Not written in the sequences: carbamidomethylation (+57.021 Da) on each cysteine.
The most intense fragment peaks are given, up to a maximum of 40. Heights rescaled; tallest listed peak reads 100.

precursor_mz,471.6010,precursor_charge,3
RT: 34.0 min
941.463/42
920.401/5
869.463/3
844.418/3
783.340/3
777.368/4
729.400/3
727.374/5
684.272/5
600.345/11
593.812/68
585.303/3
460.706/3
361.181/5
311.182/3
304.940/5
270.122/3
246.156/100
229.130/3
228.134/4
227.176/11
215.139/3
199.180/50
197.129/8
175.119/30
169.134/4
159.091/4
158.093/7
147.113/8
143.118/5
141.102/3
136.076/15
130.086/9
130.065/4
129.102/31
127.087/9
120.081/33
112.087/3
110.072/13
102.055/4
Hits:
* IIPGRVSTEVDAR [very likely, 90%]
Mods: none
Mass error: +2.0 ppm
Explained intensity: 54%
Cleavages seen: 5 of 12
Source protein: Transaldolase (DPMN_053772, A0A9D4HP54)
Position in protein: 97-109
Order taken from the database: P3-V6, S7-V10
Peak identities:
941.463/42 [?]
920.401/5 [?]
869.463/3 [?]
844.418/3 [?]
783.340/3 [?]
777.368/4 [y7+]
729.400/3 [?]
727.374/5 [?]
684.272/5 [?]
600.345/11 [?]
593.812/68 [y11++]
585.303/3 [y11-NH3++]
460.706/3 [?]
361.181/5 [y3+]
311.182/3 [int(PGR)]
304.940/5 [?]
270.122/3 [?]
246.156/100 [y2+]
229.130/3 [y2-NH3+]
228.134/4 [?]
227.176/11 [b2+]
215.139/3 [?]
199.180/50 [a2+]
197.129/8 [?]
175.119/30 [y1+]
169.134/4 [?]
159.091/4 [?]
158.093/7 [y1-NH3+]
147.113/8 [?]
143.118/5 [?]
141.102/3 [?]
136.076/15 [?]
130.086/9 [?]
130.065/4 [?]
129.102/31 [?]
127.087/9 [?]
120.081/33 [?]
112.087/3 [imm(R-NH3)]
110.072/13 [?]
102.055/4 [imm(E)]

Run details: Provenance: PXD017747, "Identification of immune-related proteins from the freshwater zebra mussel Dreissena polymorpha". The sample analysed here came from Dreissena polymorpha. The peptides come from proteins digested with trypsin. MS instrument: Q Exactive HF.